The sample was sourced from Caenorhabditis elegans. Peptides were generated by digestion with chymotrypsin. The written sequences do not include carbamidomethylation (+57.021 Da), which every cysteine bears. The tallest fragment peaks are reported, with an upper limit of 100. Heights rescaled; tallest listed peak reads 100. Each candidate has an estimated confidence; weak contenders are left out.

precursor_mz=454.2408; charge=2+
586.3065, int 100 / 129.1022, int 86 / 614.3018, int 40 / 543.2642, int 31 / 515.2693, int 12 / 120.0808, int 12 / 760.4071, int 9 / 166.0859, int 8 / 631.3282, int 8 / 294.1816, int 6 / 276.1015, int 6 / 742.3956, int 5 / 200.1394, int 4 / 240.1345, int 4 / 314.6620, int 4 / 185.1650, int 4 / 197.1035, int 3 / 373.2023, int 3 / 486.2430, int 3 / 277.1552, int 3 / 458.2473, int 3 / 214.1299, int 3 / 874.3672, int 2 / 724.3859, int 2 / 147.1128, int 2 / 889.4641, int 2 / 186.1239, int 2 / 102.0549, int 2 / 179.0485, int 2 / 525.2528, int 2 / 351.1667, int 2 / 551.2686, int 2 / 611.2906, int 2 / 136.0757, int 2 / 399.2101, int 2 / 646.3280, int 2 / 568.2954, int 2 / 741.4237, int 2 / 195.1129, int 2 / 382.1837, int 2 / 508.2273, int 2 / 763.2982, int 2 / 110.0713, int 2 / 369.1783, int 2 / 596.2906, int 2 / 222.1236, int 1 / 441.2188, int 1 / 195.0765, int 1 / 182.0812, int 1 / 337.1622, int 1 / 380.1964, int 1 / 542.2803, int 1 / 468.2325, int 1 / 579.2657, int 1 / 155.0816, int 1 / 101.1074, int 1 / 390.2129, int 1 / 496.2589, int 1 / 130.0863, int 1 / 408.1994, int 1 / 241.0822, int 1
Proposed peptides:
  GRGGASGAKF	99%
PTMs: none | Calculated monoisotopic mass: 906.4672 Da | Matched intensity: 57% | Bond coverage: 6 of 9 | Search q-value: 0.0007 | Measured neutral mass: 906.467 Da | Stretches of unproven order: G1-R2, G3-A5
Marked peaks:
mz,ion
101.1074,imm. K
120.0808,imm. F
166.0859,y1
197.1035,b2-NH3
214.1299,b2
277.1552,y2-NH3
294.1816,y2
382.1837,b5-NH3
399.2101,b5
458.2473,a6
468.2325,b6-H2O
486.2430,b6
515.2693,a7
525.2528,b7-H2O
543.2642,b7
586.3065,a8
596.2906,b8-H2O
614.3018,b8
724.3859,b9-H2O
742.3956,b9